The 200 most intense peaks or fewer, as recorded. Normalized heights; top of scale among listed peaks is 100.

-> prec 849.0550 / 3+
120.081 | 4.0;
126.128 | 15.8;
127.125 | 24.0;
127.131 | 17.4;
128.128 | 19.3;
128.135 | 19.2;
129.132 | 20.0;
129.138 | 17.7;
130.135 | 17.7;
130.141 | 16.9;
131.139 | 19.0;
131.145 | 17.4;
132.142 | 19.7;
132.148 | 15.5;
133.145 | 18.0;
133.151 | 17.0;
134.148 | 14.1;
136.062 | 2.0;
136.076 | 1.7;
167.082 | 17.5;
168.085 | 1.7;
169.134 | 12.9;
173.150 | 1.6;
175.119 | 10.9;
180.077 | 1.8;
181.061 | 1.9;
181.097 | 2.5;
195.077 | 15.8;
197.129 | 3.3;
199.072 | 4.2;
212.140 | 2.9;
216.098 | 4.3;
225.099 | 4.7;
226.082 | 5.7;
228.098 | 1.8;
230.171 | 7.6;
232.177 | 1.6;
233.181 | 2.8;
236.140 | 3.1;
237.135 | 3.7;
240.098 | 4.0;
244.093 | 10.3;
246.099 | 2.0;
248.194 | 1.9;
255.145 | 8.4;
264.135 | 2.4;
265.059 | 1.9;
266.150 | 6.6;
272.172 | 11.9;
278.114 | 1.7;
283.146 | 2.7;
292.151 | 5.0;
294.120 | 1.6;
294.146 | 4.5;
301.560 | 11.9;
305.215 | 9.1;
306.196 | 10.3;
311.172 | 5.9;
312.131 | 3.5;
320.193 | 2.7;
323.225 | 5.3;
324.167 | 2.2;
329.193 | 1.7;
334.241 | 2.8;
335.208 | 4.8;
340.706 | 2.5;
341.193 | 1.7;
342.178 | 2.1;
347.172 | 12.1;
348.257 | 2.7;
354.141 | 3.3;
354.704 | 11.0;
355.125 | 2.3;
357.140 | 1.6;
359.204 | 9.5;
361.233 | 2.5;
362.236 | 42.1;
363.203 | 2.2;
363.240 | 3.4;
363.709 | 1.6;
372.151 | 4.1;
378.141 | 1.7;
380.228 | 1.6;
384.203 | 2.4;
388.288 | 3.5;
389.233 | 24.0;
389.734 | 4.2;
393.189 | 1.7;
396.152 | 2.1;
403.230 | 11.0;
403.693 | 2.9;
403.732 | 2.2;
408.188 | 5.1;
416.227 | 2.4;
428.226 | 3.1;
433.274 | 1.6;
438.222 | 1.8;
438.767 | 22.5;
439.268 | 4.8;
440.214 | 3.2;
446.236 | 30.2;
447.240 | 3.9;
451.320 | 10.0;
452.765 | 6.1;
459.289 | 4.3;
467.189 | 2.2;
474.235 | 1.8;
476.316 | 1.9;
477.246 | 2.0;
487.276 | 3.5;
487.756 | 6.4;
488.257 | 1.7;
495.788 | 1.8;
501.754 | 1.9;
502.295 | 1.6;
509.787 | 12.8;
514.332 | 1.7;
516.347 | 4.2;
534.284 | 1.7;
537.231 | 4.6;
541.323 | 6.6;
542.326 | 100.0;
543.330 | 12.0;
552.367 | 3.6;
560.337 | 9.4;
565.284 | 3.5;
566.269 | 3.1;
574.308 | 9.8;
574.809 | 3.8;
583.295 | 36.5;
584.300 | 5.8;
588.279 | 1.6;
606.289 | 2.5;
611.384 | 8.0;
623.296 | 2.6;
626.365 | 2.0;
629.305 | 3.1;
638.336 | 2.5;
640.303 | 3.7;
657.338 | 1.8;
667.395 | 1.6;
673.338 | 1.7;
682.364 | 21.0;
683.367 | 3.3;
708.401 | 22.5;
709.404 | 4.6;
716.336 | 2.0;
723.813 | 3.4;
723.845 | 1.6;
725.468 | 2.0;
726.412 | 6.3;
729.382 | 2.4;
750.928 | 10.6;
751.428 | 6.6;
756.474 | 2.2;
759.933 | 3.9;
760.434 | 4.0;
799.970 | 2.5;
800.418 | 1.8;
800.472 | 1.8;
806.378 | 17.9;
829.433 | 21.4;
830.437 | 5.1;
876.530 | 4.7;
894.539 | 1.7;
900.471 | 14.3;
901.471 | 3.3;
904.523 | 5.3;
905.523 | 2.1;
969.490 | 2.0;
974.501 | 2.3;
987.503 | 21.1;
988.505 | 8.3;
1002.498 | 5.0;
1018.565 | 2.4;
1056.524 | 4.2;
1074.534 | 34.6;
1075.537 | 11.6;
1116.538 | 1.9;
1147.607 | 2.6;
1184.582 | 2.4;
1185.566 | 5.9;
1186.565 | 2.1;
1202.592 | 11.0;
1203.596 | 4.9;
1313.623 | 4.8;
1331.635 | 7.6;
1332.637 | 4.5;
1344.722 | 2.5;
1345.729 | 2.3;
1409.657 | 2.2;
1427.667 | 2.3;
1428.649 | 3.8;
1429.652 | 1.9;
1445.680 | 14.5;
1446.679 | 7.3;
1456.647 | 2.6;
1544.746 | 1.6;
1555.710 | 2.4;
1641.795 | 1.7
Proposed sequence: (tmtpro)-GPT(ph)PS(ph)PVNEQSSAFVHSSPR
Confidence: very strong, 99%
Molecular formula: C97[13C]7H164N28[15N]2O40P2
Precursor error: +2.3 ppm
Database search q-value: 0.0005
From protein: Junctional cadherin 5-associated protein (Jcad, Q5DTX6)
Residues: 482-501
Organism: Mus musculus
What each peak is: 120.081 imm(F); 126.128 reporter; 127.125 reporter; 127.131 reporter; 128.128 reporter; 128.135 reporter; 129.132 reporter; 129.138 reporter; 130.135 reporter; 130.141 reporter; 131.139 reporter; 131.145 reporter; 132.142 reporter; 132.148 reporter; 133.145 reporter; 133.151 reporter; 134.148 reporter; 169.134 internal-PV-CO; 175.119 y1; 197.129 internal-PV; 216.098 internal-QS; 225.099 internal-HS; 226.082 internal-NE-H2O; 237.135 internal-VH; 244.093 internal-NE; 255.145 y2-NH3; 265.059 internal-PS(ph); 272.172 y2; 283.146 y5-H2O++; 292.151 y5++; 294.120 internal-HSS-H2O; 305.215 intact tag; 311.172 internal-PVN; 312.131 internal-HSS; 324.167 internal-VHS; 334.241 a1; 341.193 y3-H2O; 342.178 y3-NH3; 354.141 internal-NEQ-H2O; 359.204 y3; 362.236 b1; 363.240 b1 isotope; 372.151 internal-NEQ; 384.203 internal-FVH; 428.226 y4-H2O; 440.214 internal-PVNE; 446.236 y4; 447.240 y4 isotope; 459.289 b2; 542.326 b3-H3PO4; 543.330 b3-H3PO4 isotope; 565.284 y5-H2O; 566.269 y5-NH3; 583.295 y5; 584.300 y5 isotope; 640.303 b3; 682.364 y6; 683.367 y6 isotope; 806.378 b5-H3PO4; 829.433 y7; 830.437 y7 isotope; 900.471 y8; 901.471 y8 isotope; 969.490 y9-H2O; 987.503 y9; 988.505 y9 isotope; 1002.498 b7-H3PO4; 1056.524 y10-H2O; 1074.534 y10; 1075.537 y10 isotope; 1116.538 b8-H3PO4; 1184.582 y11-H2O; 1185.566 y11-NH3; 1186.565 y11-NH3 isotope; 1202.592 y11; 1203.596 y11 isotope; 1313.623 y12-H2O; 1331.635 y12; 1332.637 y12 isotope; 1427.667 y13-H2O; 1428.649 y13-NH3; 1429.652 y13-NH3 isotope; 1445.680 y13; 1446.679 y13 isotope; 1544.746 y14; 1641.795 y15

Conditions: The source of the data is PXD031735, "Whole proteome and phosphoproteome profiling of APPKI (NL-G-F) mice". Sample source (organism): Mus musculus. Sample details: material: brain. The proteins had been digested by trypsin. MS instrument: Q Exactive HF | fragmentation: HCD.